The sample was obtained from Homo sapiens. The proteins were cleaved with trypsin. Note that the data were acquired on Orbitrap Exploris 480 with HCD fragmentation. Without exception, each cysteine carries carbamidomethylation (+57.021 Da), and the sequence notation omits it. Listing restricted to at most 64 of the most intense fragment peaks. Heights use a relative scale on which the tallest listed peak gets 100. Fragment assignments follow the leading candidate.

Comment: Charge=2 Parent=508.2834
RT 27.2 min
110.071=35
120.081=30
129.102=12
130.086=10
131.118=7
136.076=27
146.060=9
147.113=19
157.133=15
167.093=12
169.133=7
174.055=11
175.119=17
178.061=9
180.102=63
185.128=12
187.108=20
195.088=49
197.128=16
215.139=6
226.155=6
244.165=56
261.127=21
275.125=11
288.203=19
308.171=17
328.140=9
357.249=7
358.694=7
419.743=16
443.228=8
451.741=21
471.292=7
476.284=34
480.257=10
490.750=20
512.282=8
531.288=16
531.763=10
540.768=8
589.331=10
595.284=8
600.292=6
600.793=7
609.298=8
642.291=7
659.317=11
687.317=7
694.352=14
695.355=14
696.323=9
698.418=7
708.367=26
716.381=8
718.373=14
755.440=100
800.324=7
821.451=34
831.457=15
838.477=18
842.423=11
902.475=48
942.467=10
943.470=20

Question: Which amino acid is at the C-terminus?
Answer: Residue: lysine (K).

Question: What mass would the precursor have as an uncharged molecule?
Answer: From (m/z − 1.00728) × 2 we get 1014.552 Da.

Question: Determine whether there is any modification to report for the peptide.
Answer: Yes, this peptide has oxidation on M2.

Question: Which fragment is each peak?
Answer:
ion	m/z
y1-H2O	129.102
y1-NH3	130.086
y1	147.113
b2-CH4SO	197.128
y2-H2O	226.155
y2	244.165
b2	261.127
y3	357.249
y8-CH4SO++	419.743
y8-NH3++	443.228
y8++	451.741
y4	471.292
parent-CH4SO++	476.284
b6-NH3	642.291
b6	659.317
y6	698.418
y7	755.440
y8-CH4SO	838.477
y8	902.475

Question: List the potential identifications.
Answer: IM(ox)GNLNLPK (confident)

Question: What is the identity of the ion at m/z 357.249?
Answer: m/z 357.249 is assigned as y3, that is, the last 3 residues (LPK), charge 1+.